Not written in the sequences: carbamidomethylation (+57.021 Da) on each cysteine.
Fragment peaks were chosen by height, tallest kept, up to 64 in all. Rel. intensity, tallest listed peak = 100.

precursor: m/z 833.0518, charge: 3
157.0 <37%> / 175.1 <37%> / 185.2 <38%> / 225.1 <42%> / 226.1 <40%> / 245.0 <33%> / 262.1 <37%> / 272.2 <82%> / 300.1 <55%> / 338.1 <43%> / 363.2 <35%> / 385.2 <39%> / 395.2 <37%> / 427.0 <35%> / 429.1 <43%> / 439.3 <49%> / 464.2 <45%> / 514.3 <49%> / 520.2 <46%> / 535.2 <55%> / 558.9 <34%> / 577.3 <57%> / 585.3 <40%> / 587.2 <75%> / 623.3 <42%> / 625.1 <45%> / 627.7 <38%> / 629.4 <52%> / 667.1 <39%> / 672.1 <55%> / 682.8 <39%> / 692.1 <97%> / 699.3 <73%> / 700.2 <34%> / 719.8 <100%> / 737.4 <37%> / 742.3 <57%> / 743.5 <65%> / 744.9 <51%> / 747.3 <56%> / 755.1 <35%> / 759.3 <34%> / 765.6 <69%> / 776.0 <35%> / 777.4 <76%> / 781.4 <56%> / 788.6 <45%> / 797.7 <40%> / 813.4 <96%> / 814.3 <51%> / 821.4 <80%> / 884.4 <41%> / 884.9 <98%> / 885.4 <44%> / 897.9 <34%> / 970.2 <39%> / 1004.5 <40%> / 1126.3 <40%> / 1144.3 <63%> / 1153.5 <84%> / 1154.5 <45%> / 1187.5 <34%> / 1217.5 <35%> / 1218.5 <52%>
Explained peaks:
262.1,y2
363.2,y3
464.2,y4
535.2,y5
777.4,y7
1004.5,y9
225.1,b2
338.1,b3
439.3,b4
699.3,b6
813.4,b7
747.3,b13++
700.2,b6 iso1
814.3,b7 iso1
ID: SHITMENSEDFTTNIIEATTDK
ID confidence: 99%
Chemical formula: C104H165N27O42S
Theoretical neutral mass: 2496.1326 Da
Bond coverage: 11 of 21
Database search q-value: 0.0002
Protein match: DNA topoisomerase (ATP-hydrolyzing) (Tery_1901, Q114B8)
Residues: 585-606
Protein's organism: Trichodesmium erythraeum
Residues whose order the peaks leave open: S1-H2, M5-E6, S8-T13, N14-I15, I16-E17, D21-K22

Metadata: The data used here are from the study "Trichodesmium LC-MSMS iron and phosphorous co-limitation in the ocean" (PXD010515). The material is from Trichodesmium erythraeum IMS101. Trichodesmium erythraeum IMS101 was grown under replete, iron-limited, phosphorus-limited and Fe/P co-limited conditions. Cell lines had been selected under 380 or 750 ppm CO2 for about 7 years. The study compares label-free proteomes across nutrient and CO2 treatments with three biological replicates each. Experimental condition: strain: IMS101. The protease used was trypsin. For these measurements the instrument was Orbitrap Fusion. Fragment m/z values are accurate only to about 0.5.